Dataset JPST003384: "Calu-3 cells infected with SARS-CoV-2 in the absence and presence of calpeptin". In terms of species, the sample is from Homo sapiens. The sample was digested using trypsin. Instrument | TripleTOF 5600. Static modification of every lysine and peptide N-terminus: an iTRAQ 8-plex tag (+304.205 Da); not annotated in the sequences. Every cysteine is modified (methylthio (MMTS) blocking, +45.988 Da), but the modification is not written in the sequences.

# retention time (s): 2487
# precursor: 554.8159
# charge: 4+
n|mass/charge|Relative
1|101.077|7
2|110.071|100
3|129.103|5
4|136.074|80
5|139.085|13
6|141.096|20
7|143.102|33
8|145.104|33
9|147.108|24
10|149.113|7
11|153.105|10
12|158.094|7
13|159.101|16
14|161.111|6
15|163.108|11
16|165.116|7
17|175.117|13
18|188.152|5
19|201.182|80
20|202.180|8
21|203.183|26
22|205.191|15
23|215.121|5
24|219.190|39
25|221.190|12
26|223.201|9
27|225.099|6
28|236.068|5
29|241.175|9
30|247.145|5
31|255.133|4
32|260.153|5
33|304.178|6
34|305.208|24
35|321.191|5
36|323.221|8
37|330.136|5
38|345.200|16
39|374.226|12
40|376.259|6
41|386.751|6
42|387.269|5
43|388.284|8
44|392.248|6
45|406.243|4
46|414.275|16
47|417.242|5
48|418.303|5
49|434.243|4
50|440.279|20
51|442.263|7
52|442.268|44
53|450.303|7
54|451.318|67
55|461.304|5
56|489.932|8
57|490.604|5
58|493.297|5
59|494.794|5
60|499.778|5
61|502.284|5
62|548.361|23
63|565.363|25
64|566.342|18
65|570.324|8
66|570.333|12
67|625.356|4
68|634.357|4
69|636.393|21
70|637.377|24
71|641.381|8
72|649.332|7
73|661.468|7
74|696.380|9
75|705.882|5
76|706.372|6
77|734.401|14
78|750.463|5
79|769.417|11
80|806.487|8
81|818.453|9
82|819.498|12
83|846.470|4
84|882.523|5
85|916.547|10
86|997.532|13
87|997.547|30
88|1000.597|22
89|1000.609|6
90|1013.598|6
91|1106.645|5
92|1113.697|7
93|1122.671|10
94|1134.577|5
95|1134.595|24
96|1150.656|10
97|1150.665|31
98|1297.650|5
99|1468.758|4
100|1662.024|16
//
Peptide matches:
- HQAQIDHYLGLANK, 0.99
Modified residues: only the fixed ones; Formula: C85[13C]14H158N28[15N]2O27; Precursor mass error: +1.0 ppm; Residues whose order the peaks leave open: none
Fragment matches: 110.071 imm H; 136.074 imm Y; 451.318 y1; 442.268 b1; 565.363 y2; 1134.595 b7; 636.393 y3; 414.275 a1; 997.532 b6; 570.333 b2; 769.417 b4; 489.932 b10^3; 649.332 b8^2; 882.523 b5; 705.882 b9^2; 1297.650 b8; 321.191 b3^2